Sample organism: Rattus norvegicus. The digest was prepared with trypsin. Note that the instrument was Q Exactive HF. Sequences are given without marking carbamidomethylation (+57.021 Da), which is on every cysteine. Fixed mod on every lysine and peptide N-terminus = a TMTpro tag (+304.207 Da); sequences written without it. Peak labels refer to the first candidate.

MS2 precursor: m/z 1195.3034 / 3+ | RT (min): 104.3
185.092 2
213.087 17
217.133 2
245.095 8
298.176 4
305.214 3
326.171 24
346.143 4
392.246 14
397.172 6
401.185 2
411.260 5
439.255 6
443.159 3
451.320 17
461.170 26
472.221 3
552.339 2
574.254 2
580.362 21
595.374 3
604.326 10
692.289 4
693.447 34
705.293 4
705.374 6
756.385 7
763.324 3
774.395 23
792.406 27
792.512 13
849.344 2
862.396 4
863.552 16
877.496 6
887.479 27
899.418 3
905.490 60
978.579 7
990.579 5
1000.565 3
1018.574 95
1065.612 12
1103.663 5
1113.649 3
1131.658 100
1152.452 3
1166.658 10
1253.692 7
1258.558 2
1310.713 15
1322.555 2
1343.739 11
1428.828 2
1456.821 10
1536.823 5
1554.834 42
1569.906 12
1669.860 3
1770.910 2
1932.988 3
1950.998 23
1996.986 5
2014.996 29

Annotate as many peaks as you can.
int PD-CO 185.09
int PD 213.09
int PM[+15.9949] 245.10
whole tag 305.21
int LPD 326.17
int PM[+15.9949]T 346.14
b1 392.25
int LLPD 439.26
y1 451.32
int PM[+15.9949]TD 461.17
y2 580.36
b3 604.33
y3 693.45
int PM[+15.9949]TDPF 705.29
b4 705.37
b5-H2O 774.40
b5 792.41
y4 792.51
y5 863.55
a6 877.50
b6-H2O 887.48
b6 905.49
y6 978.58
a7 990.58
b7-H2O 1000.57
b7 1018.57
y7 1065.61
a8 1103.66
b8-H2O 1113.65
b8 1131.66
y8 1166.66
y9 1253.69
y10 1310.71
b10 1343.74
a11 1428.83
b11 1456.82
y12-H2O 1536.82
y12 1554.83
b12 1569.91
y13 1669.86
y14 1770.91
y16-CH4SO 1951.00
y16-H2O 1996.99
y16 2015.00

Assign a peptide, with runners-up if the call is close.
SPDTSLLLPDLLPM[+15.9949]TDPFGSTSDAVIEK (confidence 99%)